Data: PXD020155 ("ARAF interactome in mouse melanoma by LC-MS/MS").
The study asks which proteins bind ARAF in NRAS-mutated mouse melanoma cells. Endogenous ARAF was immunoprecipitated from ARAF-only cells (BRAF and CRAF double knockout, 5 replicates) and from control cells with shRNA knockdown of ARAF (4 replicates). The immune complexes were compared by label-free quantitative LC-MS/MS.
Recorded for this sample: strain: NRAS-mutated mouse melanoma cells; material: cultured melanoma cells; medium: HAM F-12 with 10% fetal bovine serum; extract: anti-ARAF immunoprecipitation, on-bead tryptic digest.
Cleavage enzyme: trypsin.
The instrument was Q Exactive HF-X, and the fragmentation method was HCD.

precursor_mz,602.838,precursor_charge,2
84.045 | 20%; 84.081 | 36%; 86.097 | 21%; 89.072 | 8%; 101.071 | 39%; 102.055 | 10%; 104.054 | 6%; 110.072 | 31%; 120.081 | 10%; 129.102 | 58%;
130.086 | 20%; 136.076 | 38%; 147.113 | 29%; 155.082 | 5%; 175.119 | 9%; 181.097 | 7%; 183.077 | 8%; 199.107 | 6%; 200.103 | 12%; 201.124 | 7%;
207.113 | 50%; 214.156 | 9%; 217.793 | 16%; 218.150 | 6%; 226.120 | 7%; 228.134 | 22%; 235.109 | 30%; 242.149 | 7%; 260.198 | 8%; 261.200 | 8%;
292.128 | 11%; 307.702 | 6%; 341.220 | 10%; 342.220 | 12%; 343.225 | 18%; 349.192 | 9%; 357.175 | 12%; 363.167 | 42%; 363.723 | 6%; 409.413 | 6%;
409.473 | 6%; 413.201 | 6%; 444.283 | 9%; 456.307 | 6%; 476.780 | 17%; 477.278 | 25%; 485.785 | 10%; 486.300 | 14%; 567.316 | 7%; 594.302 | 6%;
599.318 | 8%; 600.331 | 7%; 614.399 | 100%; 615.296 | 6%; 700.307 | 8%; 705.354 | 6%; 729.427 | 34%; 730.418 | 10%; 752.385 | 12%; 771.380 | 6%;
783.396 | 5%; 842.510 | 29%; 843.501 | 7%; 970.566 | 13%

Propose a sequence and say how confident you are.
- AYQIDPTLRK | 99%

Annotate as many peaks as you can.
614.399 y5; 129.102 y1-H2O; 207.113 a2; 363.167 b3; 101.071 imm(Q); 136.076 imm(Y); 84.081 imm(K-NH3); 729.427 y6; 235.109 b2; 147.113 y1; 842.510 y7; 477.278 y8-NH3++; 86.097 imm(L/I); 130.086 y1-NH3; 84.045 imm(Q-NH3); 476.780 y8-H2O++; 970.566 y8; 357.175 internal QID; 292.128 internal YQ; 485.785 y8++; 214.156 internal QI-CO; 181.097 internal PT-H2O; 567.316 y9++; 242.149 internal QI; 199.107 internal PT; 307.702 y5++

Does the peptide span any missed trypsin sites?
Missed sites: 1, after R9.

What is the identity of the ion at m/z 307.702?
Identity of m/z 307.702: y5++ - the last 5 residues (PTLRK), charge 2+.